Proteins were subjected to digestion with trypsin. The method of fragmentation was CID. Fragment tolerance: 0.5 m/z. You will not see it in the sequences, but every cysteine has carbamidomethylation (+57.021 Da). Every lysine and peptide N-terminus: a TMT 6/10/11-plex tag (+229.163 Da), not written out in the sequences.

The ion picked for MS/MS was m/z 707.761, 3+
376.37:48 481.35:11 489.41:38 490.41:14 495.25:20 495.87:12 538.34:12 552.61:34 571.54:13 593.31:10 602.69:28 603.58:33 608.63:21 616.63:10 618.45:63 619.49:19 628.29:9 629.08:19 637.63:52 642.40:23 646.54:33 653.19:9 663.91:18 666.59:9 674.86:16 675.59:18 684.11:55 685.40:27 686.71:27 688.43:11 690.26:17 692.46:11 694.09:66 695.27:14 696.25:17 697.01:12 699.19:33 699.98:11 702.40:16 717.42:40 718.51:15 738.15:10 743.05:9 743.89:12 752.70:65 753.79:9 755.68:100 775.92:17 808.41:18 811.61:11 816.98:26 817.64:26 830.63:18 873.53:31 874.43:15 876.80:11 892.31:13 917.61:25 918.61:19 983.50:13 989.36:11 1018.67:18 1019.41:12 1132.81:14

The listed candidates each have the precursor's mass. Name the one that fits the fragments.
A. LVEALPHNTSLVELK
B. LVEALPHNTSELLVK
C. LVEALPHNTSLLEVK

Result: A, LVEALPHNTSLVELK.

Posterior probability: 0.99
Peak annotations:
755.68: b5
694.09: b11-H2O²⁺
752.70: b12²⁺
618.45: y3
684.11: y10²⁺
637.63: b10-H2O²⁺
376.37: y1
717.42: y4
489.41: y2
552.61: b8²⁺
646.54: b10²⁺
873.53: b14²⁺
816.98: b13²⁺
917.61: y6
642.40: b4
619.49: y3+i
918.61: y6+i
1018.67: y7
830.63: y5
775.92: y12²⁺
718.51: y4+i
1132.81: y8
490.41: y2+i